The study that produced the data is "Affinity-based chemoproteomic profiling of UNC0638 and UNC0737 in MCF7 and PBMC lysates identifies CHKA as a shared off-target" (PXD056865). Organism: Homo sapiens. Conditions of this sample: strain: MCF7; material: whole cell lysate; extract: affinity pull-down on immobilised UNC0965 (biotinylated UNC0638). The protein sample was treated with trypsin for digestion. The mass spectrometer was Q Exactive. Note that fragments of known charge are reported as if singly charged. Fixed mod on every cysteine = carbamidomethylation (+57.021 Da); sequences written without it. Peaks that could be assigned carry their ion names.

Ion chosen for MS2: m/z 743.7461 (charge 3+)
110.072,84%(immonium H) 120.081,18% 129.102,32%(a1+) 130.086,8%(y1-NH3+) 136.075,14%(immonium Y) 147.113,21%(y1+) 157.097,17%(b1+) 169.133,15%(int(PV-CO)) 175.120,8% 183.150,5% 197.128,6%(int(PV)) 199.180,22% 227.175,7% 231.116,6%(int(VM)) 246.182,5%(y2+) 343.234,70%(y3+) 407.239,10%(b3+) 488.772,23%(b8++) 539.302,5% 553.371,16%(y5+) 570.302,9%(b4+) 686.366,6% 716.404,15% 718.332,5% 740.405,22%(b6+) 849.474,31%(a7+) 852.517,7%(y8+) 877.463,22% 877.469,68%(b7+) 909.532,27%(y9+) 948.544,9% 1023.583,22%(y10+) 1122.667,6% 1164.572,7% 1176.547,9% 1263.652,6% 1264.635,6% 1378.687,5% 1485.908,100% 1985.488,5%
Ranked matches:
  [Carbamyl]-LLHYLGHVMVNGPTTPIPVK | 85%
  something else | 15%
Calculated monoisotopic mass: 2228.2140 Da
Precursor mass error: +1.1 ppm
From protein: Pyruvate carboxylase, mitochondrial (PC, P11498)
Taxon: Homo sapiens
Precursor neutral mass: 2228.216 Da
Order taken from the database: L2-H3, L5-G6, M9-V10, P13-T15, P16-I17